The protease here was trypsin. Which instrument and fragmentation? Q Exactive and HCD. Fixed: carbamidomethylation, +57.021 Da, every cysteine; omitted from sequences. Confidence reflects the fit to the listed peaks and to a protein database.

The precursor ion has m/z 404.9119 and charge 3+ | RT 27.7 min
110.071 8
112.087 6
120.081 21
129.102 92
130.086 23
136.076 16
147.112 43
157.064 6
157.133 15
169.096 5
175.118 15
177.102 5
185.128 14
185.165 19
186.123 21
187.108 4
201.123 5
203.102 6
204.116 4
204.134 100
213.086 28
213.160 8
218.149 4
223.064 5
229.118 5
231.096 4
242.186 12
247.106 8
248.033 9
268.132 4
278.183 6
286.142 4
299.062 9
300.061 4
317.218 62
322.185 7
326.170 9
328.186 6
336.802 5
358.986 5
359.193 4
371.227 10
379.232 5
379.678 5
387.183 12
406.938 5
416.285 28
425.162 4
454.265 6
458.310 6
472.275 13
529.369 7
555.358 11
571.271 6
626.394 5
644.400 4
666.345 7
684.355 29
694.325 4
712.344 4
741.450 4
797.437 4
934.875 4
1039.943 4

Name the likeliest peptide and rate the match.
LKETPDLVIGK
Confidence: 99%

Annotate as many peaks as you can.
y2 at 204.134 | y1-H2O at 129.102 | y3 at 317.218 | y1 at 147.112 | b6 at 684.355 | int PD at 213.086 | y4 at 416.285 | y1-NH3 at 130.086 | y2-H2O at 186.123 | int LV-CO at 185.165 | b4 at 472.275 | b2 at 242.186 | b3 at 371.227 | int PDL at 326.170 | int LV at 213.160 | y5 at 529.369 | b6-H2O at 666.345 | b4-H2O at 454.265 | int DLV at 328.186 | int ET-CO at 203.102 | int DL-CO at 201.123 | int DL at 229.118 | b7 at 797.437 | y6 at 644.400 | int ET at 231.096 | y2-NH3 at 187.108 | y7 at 741.450 | int KET at 359.193

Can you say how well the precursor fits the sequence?
m/z calculated: 404.9115. Resulting error: +1.1 ppm.

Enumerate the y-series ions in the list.
y1, y2, y3, y4, y5, y6 and y7.

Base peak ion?
The ion observed at m/z 204.134 is y2. It represents the last 2 residues (GK), charge 1+.